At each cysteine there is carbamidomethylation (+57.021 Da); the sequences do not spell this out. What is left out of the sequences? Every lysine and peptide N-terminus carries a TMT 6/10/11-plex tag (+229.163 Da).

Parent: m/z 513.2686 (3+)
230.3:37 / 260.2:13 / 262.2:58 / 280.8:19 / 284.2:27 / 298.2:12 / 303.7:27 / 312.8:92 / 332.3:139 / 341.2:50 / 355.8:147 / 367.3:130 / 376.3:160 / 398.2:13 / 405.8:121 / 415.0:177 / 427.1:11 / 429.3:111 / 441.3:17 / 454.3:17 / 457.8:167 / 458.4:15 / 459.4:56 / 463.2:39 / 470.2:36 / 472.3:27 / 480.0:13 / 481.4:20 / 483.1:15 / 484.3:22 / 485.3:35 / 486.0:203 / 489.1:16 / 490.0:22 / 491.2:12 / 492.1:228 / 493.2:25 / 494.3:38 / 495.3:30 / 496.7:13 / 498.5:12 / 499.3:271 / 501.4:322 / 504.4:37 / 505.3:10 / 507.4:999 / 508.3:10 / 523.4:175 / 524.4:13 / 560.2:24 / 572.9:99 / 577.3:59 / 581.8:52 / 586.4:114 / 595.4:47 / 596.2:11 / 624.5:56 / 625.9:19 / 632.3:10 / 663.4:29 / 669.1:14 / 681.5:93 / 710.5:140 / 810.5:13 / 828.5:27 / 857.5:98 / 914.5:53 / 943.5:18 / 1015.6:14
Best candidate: HPMDFGTM[Oxidation]K
How sure: confident, 99%
Other candidates: none in contention
Intensity explained: 70%
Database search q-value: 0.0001
Protein's organism: Homo sapiens
Measured neutral mass: 1536.784 Da
Order not fixed by the main ion series: P2-M3
Ion assignments: 262.2 -> y2^2+ | 312.8 -> y3^2+ | 332.3 -> y4-18^2+ | 341.2 -> y4^2+ | 355.8 -> b4^2+ | 367.3 -> b1 | 376.3 -> y1 | 405.8 -> y5-18^2+ | 415.0 -> y5^2+ | 429.3 -> b5^2+ | 457.8 -> b6^2+ | 472.3 -> y6^2+ | 499.3 -> b7-18^2+ | 507.4 -> prec-18^3+ | 523.4 -> y2 | 524.4 -> y2 iso1 | 572.9 -> b8-18^2+ | 581.8 -> b8^2+ | 586.4 -> y8^2+ | 595.4 -> b3 | 596.2 -> b3 iso1 | 624.5 -> y3 | 663.4 -> y4-18 | 681.5 -> y4 | 710.5 -> b4 | 828.5 -> y5 | 857.5 -> b5 | 914.5 -> b6 | 943.5 -> y6 | 1015.6 -> b7

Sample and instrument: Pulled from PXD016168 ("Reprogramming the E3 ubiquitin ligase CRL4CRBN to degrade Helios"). Source organism: Homo sapiens. Sample conditions: run type: fraction series; strain: Jurkat; material: cells; health: T-cell acute lymphoblastic leukemia cell line; time: 4 hours; tmt channels: vehicle (DMSO) x3, ALV1 1 µM, ALV2 1 µM; fraction: 21. Digestion of the proteins employed trypsin. Fragmentation by CID; spectra measured on Orbitrap Fusion Lumos. Fragments were measured at unit resolution, so match them within 0.5 m/z.